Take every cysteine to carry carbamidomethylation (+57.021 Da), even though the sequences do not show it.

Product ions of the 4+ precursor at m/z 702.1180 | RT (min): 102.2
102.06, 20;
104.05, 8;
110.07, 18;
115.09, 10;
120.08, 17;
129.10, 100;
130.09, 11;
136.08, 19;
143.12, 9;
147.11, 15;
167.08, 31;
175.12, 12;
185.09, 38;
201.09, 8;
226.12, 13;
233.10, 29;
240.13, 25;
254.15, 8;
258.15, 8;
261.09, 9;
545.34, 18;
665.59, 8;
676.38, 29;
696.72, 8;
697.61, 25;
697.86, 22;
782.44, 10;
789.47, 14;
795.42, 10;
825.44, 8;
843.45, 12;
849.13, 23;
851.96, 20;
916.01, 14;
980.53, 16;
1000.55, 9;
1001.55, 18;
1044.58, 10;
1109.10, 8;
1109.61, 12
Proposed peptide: EMAEKEKEKIEREKEELMERLK
Confidence: very strong, 99%
Next best: none close
Modifications: none | Calculated mass: 2804.4412 Da | Precursor error: +0.6 ppm | Share of listed intensity explained: 68% | Cleavages seen: 13 of 21 | Observed mass: 2804.443 Da
Marked peaks: 102.06 is a(1), 104.05 is immonium M, 129.10 is y(1)-H2O, 130.09 is y(1)-NH3, 147.11 is y(1), 201.09 is AE internal, 233.10 is a(2), 240.13 is EK-H2O internal, 258.15 is EK internal, 261.09 is b(2), 545.34 is y(4), 676.38 is y(5), 696.72 is y(16)^3, 697.61 is prec-H2O^4, 697.86 is prec-NH3^4, 782.44 is y(18)^3, 789.47 is y(6), 795.42 is y(12)^2, 825.44 is y(19)^3, 843.45 is y(13)-NH3^2, 849.13 is y(20)^3, 851.96 is y(13)^2, 916.01 is y(14)^2, 980.53 is y(15)^2, 1044.58 is y(16)^2, 1109.10 is y(17)^2

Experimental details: The sample material stems from Homo sapiens. The sample: material: peripheral blood mononuclear cells; treatment: untreated control; extract: cytoplasmic proteins; method: LC-MS/MS, Q Exactive. The protease used was trypsin. For these spectra the fragmentation method was HCD.